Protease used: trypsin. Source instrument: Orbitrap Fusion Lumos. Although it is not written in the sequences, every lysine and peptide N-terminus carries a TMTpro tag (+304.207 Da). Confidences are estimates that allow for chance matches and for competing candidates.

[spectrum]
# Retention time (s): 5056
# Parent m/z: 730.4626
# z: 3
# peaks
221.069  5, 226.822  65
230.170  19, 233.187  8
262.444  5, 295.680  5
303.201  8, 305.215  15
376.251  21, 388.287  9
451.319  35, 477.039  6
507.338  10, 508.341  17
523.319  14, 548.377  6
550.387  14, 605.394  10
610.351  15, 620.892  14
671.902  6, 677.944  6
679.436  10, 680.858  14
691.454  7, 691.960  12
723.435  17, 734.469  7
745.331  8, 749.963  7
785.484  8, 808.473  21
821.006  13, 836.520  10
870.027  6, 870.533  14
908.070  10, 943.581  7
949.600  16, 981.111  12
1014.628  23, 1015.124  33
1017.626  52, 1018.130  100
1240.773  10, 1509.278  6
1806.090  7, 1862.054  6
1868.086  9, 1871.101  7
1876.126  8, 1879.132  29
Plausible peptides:
1. AFSILLKEEVK (prob. 99%)
Chemical formula: C84[13C]21H176N16[15N]6O26 | Monoisotopic mass: 2188.3653 Da | Share of listed intensity explained: 30% | Bonds covered: 10 of 10 | Neutral mass: 2188.366 Da | Stretches of unproven order: none
Fragment assignments: 305.215 [whole tag] | 376.251 [b1] | 451.319 [y1] | 523.319 [b2] | 550.387 [y2] | 610.351 [b3] | 620.892 [y5^2+] | 679.436 [y3] | 691.454 [b7^2+] | 691.960 [b7^2+ isotope] | 723.435 [b4] | 808.473 [y4] | 836.520 [b5] | 870.027 [b10^2+] | 949.600 [b6] | 1240.773 [y5]